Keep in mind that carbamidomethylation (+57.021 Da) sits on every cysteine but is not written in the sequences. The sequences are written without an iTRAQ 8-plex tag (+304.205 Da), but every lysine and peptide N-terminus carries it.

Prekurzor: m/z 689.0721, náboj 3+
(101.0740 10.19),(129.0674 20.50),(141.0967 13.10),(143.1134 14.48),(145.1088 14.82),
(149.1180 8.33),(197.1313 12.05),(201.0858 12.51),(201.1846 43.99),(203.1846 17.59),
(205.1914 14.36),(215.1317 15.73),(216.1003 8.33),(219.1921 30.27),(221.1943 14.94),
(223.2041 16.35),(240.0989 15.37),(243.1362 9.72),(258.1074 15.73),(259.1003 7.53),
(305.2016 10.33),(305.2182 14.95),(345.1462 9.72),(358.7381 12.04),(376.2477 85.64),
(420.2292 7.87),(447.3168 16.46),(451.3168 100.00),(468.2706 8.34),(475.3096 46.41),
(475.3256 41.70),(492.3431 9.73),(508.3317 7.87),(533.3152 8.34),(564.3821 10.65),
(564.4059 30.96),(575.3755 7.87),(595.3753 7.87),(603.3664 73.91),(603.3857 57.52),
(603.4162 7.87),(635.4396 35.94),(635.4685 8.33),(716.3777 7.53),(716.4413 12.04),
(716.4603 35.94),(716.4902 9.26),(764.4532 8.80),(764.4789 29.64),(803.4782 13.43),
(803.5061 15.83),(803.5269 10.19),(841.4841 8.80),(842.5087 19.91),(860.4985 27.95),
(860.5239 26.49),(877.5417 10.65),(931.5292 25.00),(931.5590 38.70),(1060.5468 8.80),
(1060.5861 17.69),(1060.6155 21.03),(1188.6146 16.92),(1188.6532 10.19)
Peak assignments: 451.3168 y(1), 564.4059 y(2), 635.4396 y(3), 764.4789 y(4), 603.3664 y(8)²⁺, 376.2477 b(1), 475.3256 b(2), 603.3857 b(3), 716.4603 b(4), 803.5061 b(5), 860.5239 b(6), 931.5590 b(7), 1060.5861 b(8), 1188.6532 b(9), 842.5087 b(6)-H2O, 447.3168 a(2), 575.3755 a(3), 129.0674 internal GA, 201.0858 internal AE, 216.1003 internal SGA, 240.0989 internal EQ-H2O, 243.1362 internal LE, 258.1074 internal EQ
Sequence: AVQLSGAEQLEALK - 99%
Modifications: only the fixed ones | Molecular formula: C77[13C]14H157N23[15N]2O28 | Mass error: -4.6 ppm | Matched intensity: 55% | Backbone bonds with an ion: 13 of 13 | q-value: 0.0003

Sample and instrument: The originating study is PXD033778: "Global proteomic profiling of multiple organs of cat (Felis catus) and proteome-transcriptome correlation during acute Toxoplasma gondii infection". This sample is of Felis catus origin. Cats were orally infected with Toxoplasma gondii PRU cysts or given PBS, and six organs were harvested on day 7 post-infection. iTRAQ 8-plex proteomics compared infected and control cats in each organ. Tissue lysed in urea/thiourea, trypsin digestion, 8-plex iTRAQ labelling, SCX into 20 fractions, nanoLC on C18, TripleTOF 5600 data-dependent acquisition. Conditions of this sample: time: 7 days post-infection. The digest was prepared with trypsin. Mass spectrometer used: TripleTOF 5600.